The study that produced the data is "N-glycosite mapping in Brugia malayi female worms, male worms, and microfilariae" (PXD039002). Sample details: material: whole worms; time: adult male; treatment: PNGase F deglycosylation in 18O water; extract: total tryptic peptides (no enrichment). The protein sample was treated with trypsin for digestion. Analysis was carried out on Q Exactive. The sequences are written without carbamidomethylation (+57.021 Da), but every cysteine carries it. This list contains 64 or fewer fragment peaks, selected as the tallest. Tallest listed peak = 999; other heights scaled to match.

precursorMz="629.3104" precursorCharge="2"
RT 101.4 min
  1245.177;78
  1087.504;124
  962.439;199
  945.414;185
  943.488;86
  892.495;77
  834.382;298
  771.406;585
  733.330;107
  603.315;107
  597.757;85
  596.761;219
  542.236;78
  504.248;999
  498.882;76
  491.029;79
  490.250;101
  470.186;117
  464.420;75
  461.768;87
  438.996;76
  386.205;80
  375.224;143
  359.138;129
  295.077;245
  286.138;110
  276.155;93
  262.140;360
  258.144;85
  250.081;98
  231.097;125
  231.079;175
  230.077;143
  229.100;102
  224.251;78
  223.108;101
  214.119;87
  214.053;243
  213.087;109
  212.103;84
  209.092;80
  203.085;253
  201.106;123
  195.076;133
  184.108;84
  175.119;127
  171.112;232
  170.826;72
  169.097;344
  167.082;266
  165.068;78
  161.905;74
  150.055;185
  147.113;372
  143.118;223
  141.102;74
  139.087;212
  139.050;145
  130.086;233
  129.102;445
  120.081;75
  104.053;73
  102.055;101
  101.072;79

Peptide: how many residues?
Peptide length = 12 residues.

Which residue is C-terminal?
Lysine (K).

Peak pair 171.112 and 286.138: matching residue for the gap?
The peaks are 115.026 apart, matching aspartate (D) with residue mass 115.027.

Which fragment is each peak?
147.113,y1
276.155,y2
504.248,y4
603.315,y5
771.406,y7
386.205,y7(2+)
1087.504,y10
171.112,b2
286.138,b3
129.102,y1-H2O
130.086,y1-NH3
470.186,b5-NH3
143.118,a2
258.144,a3
102.055,Imm-E
104.053,Imm-M

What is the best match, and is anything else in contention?
VADSNPAVPMEK
Probability: 0.99
Other contenders: none
Another precursor seems to contribute: M(+15.99)M(+15.99)QTENDLDK (2+, m/z 628.76): y2 262.140, b2 295.077, y3 375.224, y4 490.250, y6 733.330, y7 834.382, y8 962.439